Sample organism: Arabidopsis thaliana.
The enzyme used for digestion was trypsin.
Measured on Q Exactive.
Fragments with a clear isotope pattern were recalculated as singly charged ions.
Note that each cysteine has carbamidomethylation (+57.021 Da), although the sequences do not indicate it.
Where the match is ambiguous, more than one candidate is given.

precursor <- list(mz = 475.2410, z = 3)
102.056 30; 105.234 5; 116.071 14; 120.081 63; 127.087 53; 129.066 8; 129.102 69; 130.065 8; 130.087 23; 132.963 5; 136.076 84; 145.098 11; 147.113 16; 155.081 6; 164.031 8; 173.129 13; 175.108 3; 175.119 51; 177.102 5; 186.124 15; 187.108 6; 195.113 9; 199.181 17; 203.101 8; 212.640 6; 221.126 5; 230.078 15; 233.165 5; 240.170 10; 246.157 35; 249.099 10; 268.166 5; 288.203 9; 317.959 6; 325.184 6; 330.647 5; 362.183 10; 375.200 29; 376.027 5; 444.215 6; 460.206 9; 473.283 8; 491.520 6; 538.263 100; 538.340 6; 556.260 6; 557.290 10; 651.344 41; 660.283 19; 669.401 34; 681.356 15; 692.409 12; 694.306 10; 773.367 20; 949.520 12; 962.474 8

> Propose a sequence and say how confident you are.
1. SEKDAELLYEAR	very strong, 99%

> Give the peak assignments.
538.263: y4; 136.076: Y immonium; 175.119: y1; 651.344: y5; 246.157: y2; 102.056: E immonium; 375.200: y3; 773.367: b7; 660.283: b6; 460.206: b4; 330.647: b6 2+

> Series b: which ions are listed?
b4, b6 and b7.

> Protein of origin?
GATA-type transcription activator N-terminal domain-containing protein (At3g56290, A0A384KZA2), residues 72 to 83.

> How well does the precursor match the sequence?
The calculated m/z is 475.2403, so the error is +1.5 ppm.

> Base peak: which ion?
The ion observed at m/z 538.263 is y4. It represents the last 4 residues (YEAR), charge 1+.